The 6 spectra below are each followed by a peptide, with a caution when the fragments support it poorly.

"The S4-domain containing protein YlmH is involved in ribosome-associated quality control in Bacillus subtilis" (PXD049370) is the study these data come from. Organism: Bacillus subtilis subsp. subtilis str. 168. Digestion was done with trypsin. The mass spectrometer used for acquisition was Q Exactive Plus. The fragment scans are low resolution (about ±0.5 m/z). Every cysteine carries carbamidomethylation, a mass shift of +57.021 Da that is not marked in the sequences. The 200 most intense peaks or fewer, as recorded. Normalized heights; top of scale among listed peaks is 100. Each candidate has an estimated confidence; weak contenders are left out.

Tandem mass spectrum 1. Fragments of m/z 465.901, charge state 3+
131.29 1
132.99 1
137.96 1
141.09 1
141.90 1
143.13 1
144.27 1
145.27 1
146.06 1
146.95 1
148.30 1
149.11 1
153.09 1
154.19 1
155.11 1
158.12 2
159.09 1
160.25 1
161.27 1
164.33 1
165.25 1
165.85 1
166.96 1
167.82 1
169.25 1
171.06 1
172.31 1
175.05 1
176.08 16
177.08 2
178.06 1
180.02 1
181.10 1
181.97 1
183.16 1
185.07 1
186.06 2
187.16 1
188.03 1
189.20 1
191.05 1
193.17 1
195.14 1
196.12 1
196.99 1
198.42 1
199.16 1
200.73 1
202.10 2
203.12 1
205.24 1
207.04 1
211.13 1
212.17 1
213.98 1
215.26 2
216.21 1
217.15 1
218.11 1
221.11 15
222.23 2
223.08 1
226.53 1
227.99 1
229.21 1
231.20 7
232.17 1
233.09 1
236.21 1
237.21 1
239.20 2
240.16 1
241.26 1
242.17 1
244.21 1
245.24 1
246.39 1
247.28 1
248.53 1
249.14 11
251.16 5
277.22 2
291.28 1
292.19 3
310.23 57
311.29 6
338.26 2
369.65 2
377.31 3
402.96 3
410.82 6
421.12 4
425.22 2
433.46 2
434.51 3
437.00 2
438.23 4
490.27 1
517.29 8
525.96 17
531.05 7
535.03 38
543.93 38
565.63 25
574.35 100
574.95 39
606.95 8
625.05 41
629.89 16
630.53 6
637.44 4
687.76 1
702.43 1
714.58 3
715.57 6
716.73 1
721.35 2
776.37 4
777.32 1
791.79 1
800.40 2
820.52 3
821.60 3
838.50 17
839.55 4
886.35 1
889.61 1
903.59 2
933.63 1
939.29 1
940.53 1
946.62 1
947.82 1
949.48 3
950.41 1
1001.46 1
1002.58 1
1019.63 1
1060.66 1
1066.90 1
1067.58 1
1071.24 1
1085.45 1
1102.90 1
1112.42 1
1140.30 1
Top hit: FTSNGITHIDYK
Estimated confidence: 0.99
Other contenders: n/a
Theoretical neutral mass: 1394.6830 Da
Bond coverage: 7 of 11
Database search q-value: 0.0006
Marked peaks:
* 574.35 = y10²⁺
* 310.23 = y2
* 625.05 = y11²⁺
* 535.03 = b10-H2O²⁺
* 543.93 = b10²⁺
* 565.63 = y10-H2O²⁺ or y10-NH3²⁺
* 221.11 = a2
* 249.14 = b2
* 231.20 = b2-H2O
* 531.05 = y9²⁺
* 776.37 = y6
* 292.19 = y2-H2O
* 425.22 = y3
* 338.26 = y5²⁺
* 777.32 = y6+i

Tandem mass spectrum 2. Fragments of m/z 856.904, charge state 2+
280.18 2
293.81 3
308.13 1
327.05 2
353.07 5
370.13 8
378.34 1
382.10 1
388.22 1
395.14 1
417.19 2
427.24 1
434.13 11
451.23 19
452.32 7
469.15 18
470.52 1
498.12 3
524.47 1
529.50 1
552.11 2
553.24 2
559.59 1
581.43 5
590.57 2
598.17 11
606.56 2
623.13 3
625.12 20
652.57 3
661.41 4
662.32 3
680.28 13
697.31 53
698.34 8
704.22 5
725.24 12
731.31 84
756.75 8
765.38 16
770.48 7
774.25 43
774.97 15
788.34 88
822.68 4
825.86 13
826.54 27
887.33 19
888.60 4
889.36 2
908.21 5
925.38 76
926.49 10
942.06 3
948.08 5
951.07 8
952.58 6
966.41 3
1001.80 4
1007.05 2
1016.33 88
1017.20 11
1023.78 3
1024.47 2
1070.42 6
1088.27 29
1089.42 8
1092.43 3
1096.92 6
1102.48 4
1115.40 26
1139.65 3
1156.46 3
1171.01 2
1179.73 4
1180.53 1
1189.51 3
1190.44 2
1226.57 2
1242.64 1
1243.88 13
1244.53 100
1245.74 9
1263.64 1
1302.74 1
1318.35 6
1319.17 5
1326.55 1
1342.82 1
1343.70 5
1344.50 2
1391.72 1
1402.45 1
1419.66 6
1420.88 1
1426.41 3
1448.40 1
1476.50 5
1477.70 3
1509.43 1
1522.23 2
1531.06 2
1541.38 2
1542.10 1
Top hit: GNPTVEVEVYTETGAF
Estimated confidence: 0.99
Other contenders: n/a
Theoretical neutral mass: 1711.7941 Da
Bond coverage: 11 of 15
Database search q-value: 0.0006
Marked peaks:
* 1244.53 = y11
* 1016.33 = y9
* 788.34 = y7
* 925.38 = b9
* 697.31 = b7
* 1115.40 = y10
* 625.12 = y6
* 451.23 = b5-H2O
* 887.33 = y8
* 469.15 = b5
* 680.28 = b7-NH3
* 1017.20 = y9+i
* 598.17 = b6
* 926.49 = b9+i
* 370.13 = b4
* 698.34 = b7+i
* 452.32 = b5-H2O+i
* 1419.66 = b13
* 1070.42 = b10-H2O
* 1343.70 = y12
* 1476.50 = b14
* 353.07 = b4-NH3
* 1189.51 = b11
* 1477.70 = b14+i
* 1226.57 = y11-H2O
* 1344.50 = y12+i
* 1190.44 = b11+i
* 395.14 = y4

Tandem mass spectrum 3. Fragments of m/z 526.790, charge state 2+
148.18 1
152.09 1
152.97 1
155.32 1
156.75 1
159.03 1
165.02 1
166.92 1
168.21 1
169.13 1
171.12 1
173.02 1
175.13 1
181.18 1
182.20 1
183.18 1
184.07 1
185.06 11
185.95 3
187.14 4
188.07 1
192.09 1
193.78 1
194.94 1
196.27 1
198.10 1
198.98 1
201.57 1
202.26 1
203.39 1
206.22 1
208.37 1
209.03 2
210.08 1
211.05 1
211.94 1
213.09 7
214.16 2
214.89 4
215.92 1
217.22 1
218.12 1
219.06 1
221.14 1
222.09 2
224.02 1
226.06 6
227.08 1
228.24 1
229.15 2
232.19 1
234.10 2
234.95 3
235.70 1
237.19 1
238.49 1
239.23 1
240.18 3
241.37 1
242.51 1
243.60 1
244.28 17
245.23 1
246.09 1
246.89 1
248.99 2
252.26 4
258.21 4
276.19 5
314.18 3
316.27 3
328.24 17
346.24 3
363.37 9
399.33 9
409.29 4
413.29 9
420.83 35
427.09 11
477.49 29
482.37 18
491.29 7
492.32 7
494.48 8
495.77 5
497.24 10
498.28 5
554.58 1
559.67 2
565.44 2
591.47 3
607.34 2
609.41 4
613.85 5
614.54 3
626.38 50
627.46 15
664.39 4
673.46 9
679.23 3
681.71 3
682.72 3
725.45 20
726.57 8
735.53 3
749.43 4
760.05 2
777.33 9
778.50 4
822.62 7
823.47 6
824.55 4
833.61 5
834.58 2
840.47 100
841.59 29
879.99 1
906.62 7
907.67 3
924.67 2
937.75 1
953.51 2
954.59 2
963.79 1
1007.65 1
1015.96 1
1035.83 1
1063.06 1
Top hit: VLDVVNHEK
Estimated confidence: 0.99
Other contenders: n/a
Theoretical neutral mass: 1051.5662 Da
Bond coverage: 7 of 8
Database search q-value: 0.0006
Marked peaks:
* 840.47 = y7
* 626.38 = y5
* 420.83 = y7²⁺
* 477.49 = y8²⁺
* 841.59 = y7+i
* 725.45 = y6
* 328.24 = b3
* 627.46 = y5+i
* 185.06 = a2
* 363.37 = y6²⁺
* 777.33 = b7
* 413.29 = y3
* 399.33 = a4
* 726.57 = y6+i
* 213.09 = b2
* 906.62 = b8
* 276.19 = y2
* 409.29 = b4-H2O
* 609.41 = y5-NH3
* 778.50 = b7+i
* 258.21 = y2-H2O
* 907.67 = b8+i
* 953.51 = y8
* 954.59 = y8+i

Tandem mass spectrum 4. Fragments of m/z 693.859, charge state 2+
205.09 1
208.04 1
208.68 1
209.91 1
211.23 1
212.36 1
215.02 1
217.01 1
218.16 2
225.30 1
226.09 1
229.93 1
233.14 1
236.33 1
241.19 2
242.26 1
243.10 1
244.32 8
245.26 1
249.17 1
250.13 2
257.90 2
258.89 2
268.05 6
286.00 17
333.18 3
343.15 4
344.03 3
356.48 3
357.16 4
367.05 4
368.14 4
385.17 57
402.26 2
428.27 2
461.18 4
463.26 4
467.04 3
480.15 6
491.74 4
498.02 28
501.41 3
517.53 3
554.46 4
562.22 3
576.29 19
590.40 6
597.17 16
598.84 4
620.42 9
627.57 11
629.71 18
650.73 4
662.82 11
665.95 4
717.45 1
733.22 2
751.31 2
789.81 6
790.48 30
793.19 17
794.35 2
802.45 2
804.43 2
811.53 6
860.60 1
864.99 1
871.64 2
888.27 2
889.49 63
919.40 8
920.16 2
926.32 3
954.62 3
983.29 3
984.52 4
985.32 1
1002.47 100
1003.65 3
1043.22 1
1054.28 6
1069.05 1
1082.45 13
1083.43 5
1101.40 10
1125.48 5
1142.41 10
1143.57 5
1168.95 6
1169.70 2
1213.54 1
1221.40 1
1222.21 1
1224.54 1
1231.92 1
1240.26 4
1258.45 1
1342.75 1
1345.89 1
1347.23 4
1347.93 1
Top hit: [+42.0106]-DQVIVTIDGADAK
Estimated confidence: 0.80
Other contenders: anything else (0.20)
Marked peaks:
* 1002.47 = y10
* 889.49 = y9
* 385.17 = b3
* 790.48 = y8
* 498.02 = b4
* 576.29 = y6
* 286.00 = b2
* 793.19 = b7-H2O
* 597.17 = b5
* 1101.40 = y11
* 1054.28 = b10
* 268.05 = b2-H2O
* 811.53 = b7
* 480.15 = b4-H2O
* 367.05 = b3-H2O
* 461.18 = y5
* 357.16 = a3
* 984.52 = y10-H2O
* 333.18 = y3
* 983.29 = b9
* 926.32 = b8
* 1003.65 = y10+i
* 257.90 = a2
* 218.16 = y2
* 985.32 = y10-H2O+i

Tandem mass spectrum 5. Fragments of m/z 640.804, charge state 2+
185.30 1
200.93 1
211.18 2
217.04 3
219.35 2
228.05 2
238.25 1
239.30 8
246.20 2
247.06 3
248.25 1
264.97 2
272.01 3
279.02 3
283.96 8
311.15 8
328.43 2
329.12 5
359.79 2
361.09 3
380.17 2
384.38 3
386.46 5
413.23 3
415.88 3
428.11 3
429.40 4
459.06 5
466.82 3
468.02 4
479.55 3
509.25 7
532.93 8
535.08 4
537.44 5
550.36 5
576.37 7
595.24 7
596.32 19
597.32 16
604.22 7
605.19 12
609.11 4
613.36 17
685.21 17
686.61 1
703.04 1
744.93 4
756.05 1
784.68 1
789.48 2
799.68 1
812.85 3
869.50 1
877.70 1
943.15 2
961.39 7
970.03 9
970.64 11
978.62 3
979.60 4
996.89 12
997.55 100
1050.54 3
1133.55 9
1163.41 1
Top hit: ALVPSGASTGEYE
Estimated confidence: 0.45
Other contenders: anything else (0.55)
Marked peaks:
* 997.55 = y10
* 596.32 = b7
* 685.21 = y6
* 970.64 = b11
* 1133.55 = b12
* 311.15 = y2

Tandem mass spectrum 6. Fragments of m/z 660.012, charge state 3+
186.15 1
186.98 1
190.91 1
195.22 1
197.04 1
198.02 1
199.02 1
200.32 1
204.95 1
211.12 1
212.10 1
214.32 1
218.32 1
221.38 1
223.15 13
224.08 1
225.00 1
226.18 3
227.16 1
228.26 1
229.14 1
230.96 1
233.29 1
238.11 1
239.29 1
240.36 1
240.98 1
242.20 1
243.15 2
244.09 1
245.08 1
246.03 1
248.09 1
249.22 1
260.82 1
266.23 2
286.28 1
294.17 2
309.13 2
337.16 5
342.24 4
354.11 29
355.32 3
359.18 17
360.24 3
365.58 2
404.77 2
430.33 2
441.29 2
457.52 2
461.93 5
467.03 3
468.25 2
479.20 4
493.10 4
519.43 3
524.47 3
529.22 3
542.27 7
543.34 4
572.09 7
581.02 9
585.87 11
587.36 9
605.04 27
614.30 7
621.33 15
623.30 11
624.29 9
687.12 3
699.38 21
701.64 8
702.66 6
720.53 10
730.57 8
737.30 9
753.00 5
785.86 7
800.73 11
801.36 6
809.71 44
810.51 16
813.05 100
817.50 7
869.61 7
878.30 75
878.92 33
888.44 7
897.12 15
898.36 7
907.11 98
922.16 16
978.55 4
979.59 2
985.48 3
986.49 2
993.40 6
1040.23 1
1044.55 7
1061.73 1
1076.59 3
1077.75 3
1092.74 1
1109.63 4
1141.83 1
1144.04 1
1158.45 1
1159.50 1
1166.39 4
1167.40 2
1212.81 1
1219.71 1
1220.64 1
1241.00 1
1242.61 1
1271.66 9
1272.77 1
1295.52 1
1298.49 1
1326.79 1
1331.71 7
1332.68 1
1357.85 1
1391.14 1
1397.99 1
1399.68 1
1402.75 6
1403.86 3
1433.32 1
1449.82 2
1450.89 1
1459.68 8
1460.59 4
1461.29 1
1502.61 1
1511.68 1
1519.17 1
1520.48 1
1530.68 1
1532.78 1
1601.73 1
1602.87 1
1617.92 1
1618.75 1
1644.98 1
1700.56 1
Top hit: ANPAPPVGPALGQAGVNIMGF
Estimated confidence: 0.90
Other contenders: n/a
Theoretical neutral mass: 1977.0142 Da
Bond coverage: 9 of 20
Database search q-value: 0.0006
Marked peaks:
* 813.05 = b18²⁺
* 907.11 = b20²⁺
* 878.30 = b19²⁺
* 354.11 = y3 or b4
* 699.38 = b16²⁺
* 621.33 = b14²⁺
* 223.15 = y2
* 585.87 = b13²⁺
* 737.30 = y7
* 1331.71 = y14
* 801.36 = b9
* 993.40 = y10
* 985.48 = b11
* 986.49 = b11+i
* 1332.68 = y14+i